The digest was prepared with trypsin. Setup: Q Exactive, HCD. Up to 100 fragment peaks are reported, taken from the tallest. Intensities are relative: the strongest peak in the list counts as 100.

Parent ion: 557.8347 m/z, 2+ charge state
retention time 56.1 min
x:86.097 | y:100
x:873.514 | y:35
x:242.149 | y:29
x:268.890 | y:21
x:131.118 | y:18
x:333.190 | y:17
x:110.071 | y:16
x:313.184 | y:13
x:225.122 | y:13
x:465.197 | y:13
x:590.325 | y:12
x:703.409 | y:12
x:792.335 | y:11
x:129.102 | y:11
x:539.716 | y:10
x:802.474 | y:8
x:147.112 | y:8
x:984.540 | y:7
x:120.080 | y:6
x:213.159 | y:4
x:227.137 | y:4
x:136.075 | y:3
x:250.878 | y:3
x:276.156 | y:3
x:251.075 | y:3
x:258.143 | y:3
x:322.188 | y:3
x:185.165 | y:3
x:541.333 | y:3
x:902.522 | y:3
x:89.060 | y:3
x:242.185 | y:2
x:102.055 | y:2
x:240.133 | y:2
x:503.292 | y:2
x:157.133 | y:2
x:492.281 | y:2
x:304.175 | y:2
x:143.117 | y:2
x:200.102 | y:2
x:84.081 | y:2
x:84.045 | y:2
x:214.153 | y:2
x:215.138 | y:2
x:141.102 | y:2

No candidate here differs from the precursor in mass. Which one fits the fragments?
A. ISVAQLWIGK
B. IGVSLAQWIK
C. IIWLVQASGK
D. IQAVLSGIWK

Answer D: IQAVLSGIWK.

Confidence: almost certain, 99%
Fragment matches: 84.05 [immonium Q-NH3] | 84.08 [immonium K-NH3] | 86.10 [immonium L/I] | 129.10 [y1-H2O] | 147.11 [y1] | 185.17 [int(VL-CO)] | 200.10 [int(QA)] | 213.16 [int(VL)] | 214.15 [a2] | 225.12 [b2-NH3] | 240.13 [int(LSG-H2O)] | 242.15 [b2] | 258.14 [int(LSG)] | 313.18 [b3] | 333.19 [y2] | 492.28 [y9-H2O(2+)] | 503.29 [y4] | 590.33 [y5] | 703.41 [y6] | 802.47 [y7] | 873.51 [y8] | 984.54 [y9-NH3]